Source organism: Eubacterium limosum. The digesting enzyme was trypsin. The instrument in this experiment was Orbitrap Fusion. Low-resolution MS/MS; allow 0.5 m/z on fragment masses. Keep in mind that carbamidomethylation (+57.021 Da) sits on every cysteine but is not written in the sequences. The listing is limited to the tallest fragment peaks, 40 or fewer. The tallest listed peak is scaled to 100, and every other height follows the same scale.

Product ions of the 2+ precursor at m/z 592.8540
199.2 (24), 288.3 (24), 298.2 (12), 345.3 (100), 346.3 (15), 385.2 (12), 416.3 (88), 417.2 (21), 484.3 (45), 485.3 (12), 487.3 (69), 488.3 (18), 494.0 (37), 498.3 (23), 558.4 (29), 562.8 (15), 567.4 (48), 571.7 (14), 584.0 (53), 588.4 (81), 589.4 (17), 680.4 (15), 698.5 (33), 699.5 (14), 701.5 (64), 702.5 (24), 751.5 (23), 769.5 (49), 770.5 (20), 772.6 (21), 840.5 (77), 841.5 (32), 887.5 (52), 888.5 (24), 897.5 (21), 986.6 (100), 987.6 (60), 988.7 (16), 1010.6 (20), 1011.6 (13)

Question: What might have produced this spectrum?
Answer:
- VVVDAITAAGLR (very strong)

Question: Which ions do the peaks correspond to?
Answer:
  199.2 b2
  288.3 y2
  298.2 b3
  345.3 y3
  385.2 a4
  416.3 y4
  417.2 y4 13C
  484.3 b5
  485.3 b5 13C
  487.3 y5
  488.3 y5 13C
  494.0 y10^2+
  584.0 p-18^2+
  588.4 y6
  589.4 y6 13C
  680.4 b7-18
  698.5 b7
  699.5 b7 13C
  701.5 y7
  702.5 y7 13C
  751.5 b8-18
  769.5 b8
  770.5 b8 13C
  772.6 y8
  840.5 b9
  841.5 b9 13C
  887.5 y9
  888.5 y9 13C
  897.5 b10
  986.6 y10
  987.6 y10 13C
  1010.6 b11
  1011.6 b11 13C

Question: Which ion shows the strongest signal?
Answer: It is y10 at m/z 986.6: the last 10 residues (VDAITAAGLR), charge 1+.